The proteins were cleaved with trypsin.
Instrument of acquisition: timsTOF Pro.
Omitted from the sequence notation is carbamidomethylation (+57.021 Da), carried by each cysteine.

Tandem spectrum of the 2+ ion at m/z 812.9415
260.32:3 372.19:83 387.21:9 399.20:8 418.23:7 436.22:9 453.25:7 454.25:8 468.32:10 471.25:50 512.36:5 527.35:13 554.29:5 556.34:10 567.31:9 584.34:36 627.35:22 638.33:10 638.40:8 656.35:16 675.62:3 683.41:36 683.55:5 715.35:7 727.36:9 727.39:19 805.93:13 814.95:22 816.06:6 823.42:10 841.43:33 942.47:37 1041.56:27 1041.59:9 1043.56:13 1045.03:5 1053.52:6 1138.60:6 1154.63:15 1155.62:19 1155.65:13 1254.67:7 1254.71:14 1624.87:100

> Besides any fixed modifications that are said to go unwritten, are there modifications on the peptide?
Modifications to report: none.

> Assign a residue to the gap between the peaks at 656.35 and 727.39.
Peak-to-peak difference 71.04; matches alanine (A), residue mass 71.04.

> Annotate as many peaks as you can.
1624.87 p; 372.19 b4; 471.25 b5; 942.47 y9; 683.41 b7; 584.34 b6; 841.43 y8; 1041.56 y10; 627.35 y12^2+; 727.39 y7; 656.35 y6; 1154.63 y11; 638.33 y6-H2O; 823.42 y8-H2O; 567.31 b6-NH3; 418.23 y4; 453.25 b5-H2O

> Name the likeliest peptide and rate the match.
* GSQVVIVTNATHGVSR (confidence 0.99)

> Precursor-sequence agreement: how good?
Error in ppm: -0.5 (calculated m/z 812.9419).

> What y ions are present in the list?
y4, y6, y7, y8, y9, y10, y11 and y12.

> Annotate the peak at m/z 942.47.
Identity of m/z 942.47: y9 - the last 9 residues (TNATHGVSR), charge 1+.